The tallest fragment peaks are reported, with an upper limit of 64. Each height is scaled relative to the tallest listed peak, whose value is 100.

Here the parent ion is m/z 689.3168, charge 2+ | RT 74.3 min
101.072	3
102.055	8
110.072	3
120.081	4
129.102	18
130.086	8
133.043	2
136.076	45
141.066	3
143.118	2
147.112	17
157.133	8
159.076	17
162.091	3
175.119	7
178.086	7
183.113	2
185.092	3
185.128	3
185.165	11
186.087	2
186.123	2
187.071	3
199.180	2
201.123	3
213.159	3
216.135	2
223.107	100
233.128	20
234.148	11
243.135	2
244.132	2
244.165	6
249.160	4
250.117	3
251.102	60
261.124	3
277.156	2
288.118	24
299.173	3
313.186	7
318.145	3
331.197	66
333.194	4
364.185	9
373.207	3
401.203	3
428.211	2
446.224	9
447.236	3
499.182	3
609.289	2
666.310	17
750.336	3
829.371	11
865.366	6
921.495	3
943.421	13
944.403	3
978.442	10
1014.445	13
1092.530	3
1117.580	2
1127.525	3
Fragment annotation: 147.112 -> y1 | 234.148 -> y2 | 331.197 -> y3 | 446.224 -> y4 | 609.289 -> y5 | 666.310 -> y6 | 829.371 -> y7 | 943.421 -> y8 | 1014.445 -> y9 | 1127.525 -> y10 | 251.102 -> b2 | 364.185 -> b3 | 129.102 -> y1-H2O | 130.086 -> y1-NH3 | 216.135 -> y2-H2O | 313.186 -> y3-H2O | 428.211 -> y4-H2O | 223.107 -> a2 | 157.133 -> internal LA-CO | 185.092 -> internal PS | 185.128 -> internal LA | 186.087 -> internal AN | 249.160 -> internal YL-CO | 277.156 -> internal YL | 299.173 -> internal LAN | 499.182 -> internal YGYD | 136.076 -> imm(Y)
Top hit: SYLANYGYDPSK, 99%
Calculated monoisotopic mass: 1376.6248 Da
Bonds covered: 10 of 11
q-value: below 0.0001
Precursor neutral mass: 1376.619 Da

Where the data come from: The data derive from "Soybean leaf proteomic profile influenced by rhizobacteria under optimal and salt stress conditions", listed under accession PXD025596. The specimen is from Glycine max. Recorded for this sample: material: leaf; setting: growth chamber, vermiculite; time: 28 days after planting. The proteins underwent trypsin digestion. The instrument was Q Exactive HF.